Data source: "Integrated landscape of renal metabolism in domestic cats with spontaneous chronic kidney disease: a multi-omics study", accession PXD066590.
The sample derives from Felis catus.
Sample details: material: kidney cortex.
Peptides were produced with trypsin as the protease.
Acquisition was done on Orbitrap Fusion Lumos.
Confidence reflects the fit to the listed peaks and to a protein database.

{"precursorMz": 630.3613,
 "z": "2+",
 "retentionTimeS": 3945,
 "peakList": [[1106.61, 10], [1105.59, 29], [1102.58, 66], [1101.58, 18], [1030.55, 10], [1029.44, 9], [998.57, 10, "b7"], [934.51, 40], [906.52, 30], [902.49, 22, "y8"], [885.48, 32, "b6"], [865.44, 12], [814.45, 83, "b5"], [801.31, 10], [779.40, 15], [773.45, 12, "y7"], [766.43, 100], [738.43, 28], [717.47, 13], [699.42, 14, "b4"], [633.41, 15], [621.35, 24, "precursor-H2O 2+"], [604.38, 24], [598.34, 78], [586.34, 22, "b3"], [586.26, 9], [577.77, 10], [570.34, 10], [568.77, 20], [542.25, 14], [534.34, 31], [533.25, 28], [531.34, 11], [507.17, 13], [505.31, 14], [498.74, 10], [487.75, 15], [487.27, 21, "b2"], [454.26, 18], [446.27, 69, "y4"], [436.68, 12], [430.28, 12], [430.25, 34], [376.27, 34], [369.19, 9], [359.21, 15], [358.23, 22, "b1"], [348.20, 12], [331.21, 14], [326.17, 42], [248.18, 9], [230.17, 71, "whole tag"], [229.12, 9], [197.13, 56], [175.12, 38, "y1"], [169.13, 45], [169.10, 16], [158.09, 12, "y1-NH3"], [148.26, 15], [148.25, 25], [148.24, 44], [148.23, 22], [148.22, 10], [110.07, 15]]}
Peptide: [TMT6plex]-QEVIDAISR
Posterior probability: 0.99
Modifications: a TMT 6/10/11-plex tag on the N-terminus; Precursor mass error: -0.3 ppm; Bonds covered: 8 of 8; From protein: Formimidoyltransferase-cyclodeaminase (FTCD, A0ABI8AES8); Taxon: Felis catus; Neutral mass: 1258.708 Da; Residues the ladder does not order: none